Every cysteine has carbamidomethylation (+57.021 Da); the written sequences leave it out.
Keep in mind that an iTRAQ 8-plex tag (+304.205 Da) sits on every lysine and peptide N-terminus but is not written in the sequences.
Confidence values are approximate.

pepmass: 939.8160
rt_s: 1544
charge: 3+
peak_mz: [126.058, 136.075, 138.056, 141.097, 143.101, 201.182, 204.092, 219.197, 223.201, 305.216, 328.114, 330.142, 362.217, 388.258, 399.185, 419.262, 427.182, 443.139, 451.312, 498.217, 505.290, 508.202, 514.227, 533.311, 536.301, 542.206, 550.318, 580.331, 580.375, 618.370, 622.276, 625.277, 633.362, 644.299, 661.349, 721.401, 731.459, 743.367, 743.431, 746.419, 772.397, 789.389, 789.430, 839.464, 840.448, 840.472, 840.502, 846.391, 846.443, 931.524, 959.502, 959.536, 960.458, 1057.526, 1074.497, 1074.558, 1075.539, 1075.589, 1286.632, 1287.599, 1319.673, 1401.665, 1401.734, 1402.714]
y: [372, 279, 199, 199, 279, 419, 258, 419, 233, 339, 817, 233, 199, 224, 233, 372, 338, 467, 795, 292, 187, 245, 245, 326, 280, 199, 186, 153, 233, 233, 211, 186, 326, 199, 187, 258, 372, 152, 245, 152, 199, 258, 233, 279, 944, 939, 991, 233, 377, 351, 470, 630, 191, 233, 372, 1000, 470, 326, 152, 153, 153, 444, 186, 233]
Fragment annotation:
imm(Y): 136.075
tag ion: 305.216
int DPD: 328.114
b1: 419.262
int PDDV: 427.182
y1: 451.312
b2: 533.311
y2: 580.375
a3: 633.362
b3: 661.349
y3: 743.431
b4-NH3: 772.397
b4: 789.430
y4: 840.472
b5: 846.443
b6: 959.536
b7-NH3: 1057.526
b7: 1074.558
b9: 1286.632
b10: 1401.665
Matches:
#1 NNQQGIDPDDVYSQVPYEK 0.99
PTMs: only the fixed ones; Molecular formula: C109[13C]14H189N31[15N]2O42; Calculated monoisotopic mass: 2816.4078 Da; Intensity explained: 40%; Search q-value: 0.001; Order taken from the database: P8-D9, V11-V15

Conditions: Origin (species): Arachis hypogaea. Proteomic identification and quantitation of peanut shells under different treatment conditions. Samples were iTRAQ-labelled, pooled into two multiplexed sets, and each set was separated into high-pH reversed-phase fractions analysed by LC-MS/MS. Sample details: run type: fraction series; material: shell; extract: high-pH reversed-phase peptide fraction; itraq channels: mixed treatment conditions. Proteins were digested with trypsin. Instrument of acquisition: TripleTOF 5600.